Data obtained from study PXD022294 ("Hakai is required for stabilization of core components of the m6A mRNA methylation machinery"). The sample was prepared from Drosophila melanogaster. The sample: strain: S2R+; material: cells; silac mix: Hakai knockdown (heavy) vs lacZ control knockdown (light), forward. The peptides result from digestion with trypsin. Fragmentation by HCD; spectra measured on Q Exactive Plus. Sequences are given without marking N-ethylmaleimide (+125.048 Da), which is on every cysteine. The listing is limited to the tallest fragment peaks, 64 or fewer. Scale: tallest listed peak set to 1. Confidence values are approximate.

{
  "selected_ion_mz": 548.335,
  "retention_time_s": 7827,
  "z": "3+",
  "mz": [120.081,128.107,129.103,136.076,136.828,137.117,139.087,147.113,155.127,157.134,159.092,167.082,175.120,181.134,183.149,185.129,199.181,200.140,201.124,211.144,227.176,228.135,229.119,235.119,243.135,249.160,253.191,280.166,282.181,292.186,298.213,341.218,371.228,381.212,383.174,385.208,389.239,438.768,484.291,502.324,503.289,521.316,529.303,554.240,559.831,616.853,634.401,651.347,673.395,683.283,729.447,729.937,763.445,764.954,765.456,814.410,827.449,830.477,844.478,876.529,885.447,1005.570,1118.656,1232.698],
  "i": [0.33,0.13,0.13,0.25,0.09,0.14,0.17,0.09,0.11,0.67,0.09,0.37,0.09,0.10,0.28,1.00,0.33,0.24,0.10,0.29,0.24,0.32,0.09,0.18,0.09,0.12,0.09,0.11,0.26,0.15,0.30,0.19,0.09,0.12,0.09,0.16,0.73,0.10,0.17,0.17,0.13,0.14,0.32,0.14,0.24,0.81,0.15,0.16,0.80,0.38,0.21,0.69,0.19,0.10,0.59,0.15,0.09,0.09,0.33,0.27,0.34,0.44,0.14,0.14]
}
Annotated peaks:
a2: 157.13
b2: 185.13
int LL-CO: 199.18
int LN-CO: 200.14
int LL: 227.18
int LN: 228.14
int IE: 243.14
b3: 298.21
int LLN: 341.22
y3: 385.21
y7^2: 438.77
y8^2: 503.29
y4: 521.32
y9^2: 559.83
y10^2: 616.85
y5: 634.40
y11^2: 673.40
b13^2: 729.94
y6: 763.45
y13^2: 765.46
y7: 876.53
y8: 1005.57
y9: 1118.66
y10: 1232.70
Ranking:
- IALLNIELELK(+8.01)AER(+10.01) 99%
Mods: a heavy SILAC label on K11 and a heavy SILAC label on R14 | Molecular formula: C61[13C]12H129N13[15N]6O22 | Theoretical neutral mass: 1641.9784 Da | Explained intensity: 53% | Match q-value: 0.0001 | Taxon: Drosophila melanogaster | Measured neutral mass: 1641.983 Da | Stretches of unproven order: A12-E13